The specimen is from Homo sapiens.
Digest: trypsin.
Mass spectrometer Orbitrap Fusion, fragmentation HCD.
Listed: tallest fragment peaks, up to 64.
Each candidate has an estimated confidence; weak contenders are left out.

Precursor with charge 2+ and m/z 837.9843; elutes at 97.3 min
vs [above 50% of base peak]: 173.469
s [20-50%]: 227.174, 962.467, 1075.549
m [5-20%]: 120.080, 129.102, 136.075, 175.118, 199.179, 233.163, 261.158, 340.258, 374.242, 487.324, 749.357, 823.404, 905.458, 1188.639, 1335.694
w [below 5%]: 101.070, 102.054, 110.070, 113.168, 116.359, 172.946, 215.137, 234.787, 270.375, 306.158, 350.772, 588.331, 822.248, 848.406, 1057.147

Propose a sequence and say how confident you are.
LIIFILGGVSLNEMR
Reliability: high

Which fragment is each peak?
102.054 E immonium
120.080 F immonium
175.118 y1
199.179 a2
227.174 b2
233.163 internal IF-CO
261.158 internal IF
306.158 y2
340.258 b3
374.242 internal IIF
487.324 b4
749.357 y6
962.467 y9
1075.549 y10
1188.639 y11
1335.694 y12

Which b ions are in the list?
b2, b3 and b4.

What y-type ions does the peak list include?
y1, y2, y6, y9, y10, y11 and y12.

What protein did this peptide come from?
Syntaxin-binding protein 1 (STXBP1, P61764), residues 537 to 551.

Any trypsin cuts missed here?
None were missed.